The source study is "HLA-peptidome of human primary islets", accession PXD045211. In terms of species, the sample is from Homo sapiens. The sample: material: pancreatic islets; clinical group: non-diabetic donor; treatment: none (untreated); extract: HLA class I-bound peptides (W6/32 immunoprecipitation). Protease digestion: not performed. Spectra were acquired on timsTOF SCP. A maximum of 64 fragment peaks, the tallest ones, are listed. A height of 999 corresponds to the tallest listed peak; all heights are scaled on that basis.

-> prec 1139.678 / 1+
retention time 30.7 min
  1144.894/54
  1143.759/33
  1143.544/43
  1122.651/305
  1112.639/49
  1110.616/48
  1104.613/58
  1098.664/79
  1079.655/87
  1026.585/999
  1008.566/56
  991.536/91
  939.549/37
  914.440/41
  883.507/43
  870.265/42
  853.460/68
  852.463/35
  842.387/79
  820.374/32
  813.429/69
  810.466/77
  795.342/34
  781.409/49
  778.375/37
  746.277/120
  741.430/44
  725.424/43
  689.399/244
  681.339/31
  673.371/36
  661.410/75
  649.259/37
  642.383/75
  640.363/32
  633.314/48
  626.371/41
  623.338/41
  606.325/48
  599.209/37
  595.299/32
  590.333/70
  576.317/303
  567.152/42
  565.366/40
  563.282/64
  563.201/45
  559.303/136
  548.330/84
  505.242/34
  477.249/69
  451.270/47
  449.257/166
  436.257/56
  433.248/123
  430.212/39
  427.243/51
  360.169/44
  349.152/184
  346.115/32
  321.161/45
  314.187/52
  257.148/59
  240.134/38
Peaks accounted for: 451.270 -> y3, 883.507 -> y7, 314.187 -> b3, 477.249 -> b4, 576.317 -> b5, 689.399 -> b6, 852.463 -> b7, 1008.566 -> b8, 991.536 -> b8-NH3, 449.257 -> a4, 548.330 -> a5, 661.410 -> a6, 1122.651 -> precursor-NH3, 349.152 -> internal QGY, 433.248 -> internal GYVI
Sequences that fit: {"KQGYVIYRI": 0.99}
Modified residues: none | Elemental formula: C54H86N14O13 | Matched intensity: 35% | Backbone bonds with an ion: 7 of 8 | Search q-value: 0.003 | Organism: Homo sapiens | Residues whose order the peaks leave open: K1-Q2